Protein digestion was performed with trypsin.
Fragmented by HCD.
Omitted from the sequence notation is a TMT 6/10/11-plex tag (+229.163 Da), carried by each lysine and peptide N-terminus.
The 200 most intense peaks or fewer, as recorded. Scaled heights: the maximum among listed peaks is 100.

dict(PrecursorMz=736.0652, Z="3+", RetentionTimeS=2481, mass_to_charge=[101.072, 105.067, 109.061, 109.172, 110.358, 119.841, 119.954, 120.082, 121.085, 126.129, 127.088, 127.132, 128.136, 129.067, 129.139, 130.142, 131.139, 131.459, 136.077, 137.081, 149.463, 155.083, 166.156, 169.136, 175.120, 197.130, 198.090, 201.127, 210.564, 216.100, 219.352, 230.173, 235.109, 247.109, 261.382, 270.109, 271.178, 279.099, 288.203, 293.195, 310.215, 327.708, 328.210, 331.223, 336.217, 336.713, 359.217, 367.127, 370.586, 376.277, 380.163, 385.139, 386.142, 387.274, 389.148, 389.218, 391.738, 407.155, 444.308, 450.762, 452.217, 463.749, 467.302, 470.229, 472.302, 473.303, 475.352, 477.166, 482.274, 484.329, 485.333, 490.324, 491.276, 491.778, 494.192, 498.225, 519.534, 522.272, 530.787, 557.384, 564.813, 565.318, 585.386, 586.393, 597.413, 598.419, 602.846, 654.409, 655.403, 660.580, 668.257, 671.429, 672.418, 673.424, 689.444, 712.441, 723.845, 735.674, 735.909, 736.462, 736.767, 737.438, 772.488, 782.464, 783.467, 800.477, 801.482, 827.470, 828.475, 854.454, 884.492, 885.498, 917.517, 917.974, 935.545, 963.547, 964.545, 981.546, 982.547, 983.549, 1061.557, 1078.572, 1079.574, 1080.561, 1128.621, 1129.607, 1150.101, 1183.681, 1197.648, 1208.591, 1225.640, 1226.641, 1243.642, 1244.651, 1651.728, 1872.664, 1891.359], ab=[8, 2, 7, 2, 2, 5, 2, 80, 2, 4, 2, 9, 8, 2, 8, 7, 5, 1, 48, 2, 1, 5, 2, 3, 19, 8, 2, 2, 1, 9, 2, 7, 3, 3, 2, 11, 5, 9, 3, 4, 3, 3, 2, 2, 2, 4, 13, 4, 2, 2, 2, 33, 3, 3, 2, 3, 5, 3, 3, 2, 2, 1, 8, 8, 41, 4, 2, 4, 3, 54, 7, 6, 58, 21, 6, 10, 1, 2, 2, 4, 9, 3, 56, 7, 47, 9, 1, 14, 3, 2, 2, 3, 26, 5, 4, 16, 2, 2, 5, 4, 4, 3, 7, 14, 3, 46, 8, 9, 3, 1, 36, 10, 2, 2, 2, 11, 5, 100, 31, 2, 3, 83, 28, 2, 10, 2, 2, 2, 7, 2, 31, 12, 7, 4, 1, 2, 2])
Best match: ELLSQYDFPGDDIPVIR
Confidence: 99%
Elemental formula: C98[13C]4H157N22[15N]O31 | Error: +9.8 ppm | Bonds covered: 16 of 16 | Residues whose order the peaks leave open: none
Matched peaks: y1 = 175.120, y2 = 288.203, y3 = 387.274, y4 = 484.329, y5 = 597.413, y6 = 712.441, y7 = 827.470, y8 = 884.492, y9 = 981.546, y9++ = 491.276, y10 = 1128.621, y10++ = 564.813, y11 = 1243.642, b1 = 359.217, b2 = 472.302, b3 = 585.386, b4 = 672.418, b5 = 800.477, b6 = 963.547, b7 = 1078.572, b8 = 1225.640, y2-NH3 = 271.178, y4-NH3 = 467.302, y9-H2O++ = 482.274, b4-H2O = 654.409, b5-H2O = 782.464, a1 = 331.223, a2 = 444.308, a5 = 772.488, a6 = 935.545, a8 = 1197.648, int. PG-CO = 127.088, int. PG = 155.083, int. PV-CO = 169.136, int. PV = 197.130, int. SQ-H2O = 198.090, int. SQ = 216.100, int. PGD = 270.109, int. YD = 279.099, int. IPV = 310.215, int. PGDD = 385.139, int. SQYD = 494.192, int. PGDDI = 498.225, Q immonium = 101.072, F immonium = 120.082, Y immonium = 136.077, cleaved tag = 230.173, tag reporter = 126.129, tag reporter = 127.132, tag reporter = 128.136, tag reporter = 129.139, tag reporter = 130.142, tag reporter = 131.139, F immonium 13C = 121.085, Y immonium 13C = 137.081, int. PGDD 13C = 386.142, b2 13C = 473.303, y4 13C = 485.333, y9++ 13C = 491.778, y10++ 13C = 565.318, b3 13C = 586.393, y5 13C = 598.419, b4 13C = 673.424, b5-H2O 13C = 783.467, b5 13C = 801.482, y7 13C = 828.475, y8 13C = 885.498, b6 13C = 964.545, y9 13C = 982.547, y9 13C2 = 983.549, b7 13C = 1079.574, b8 13C = 1226.641, y11 13C = 1244.651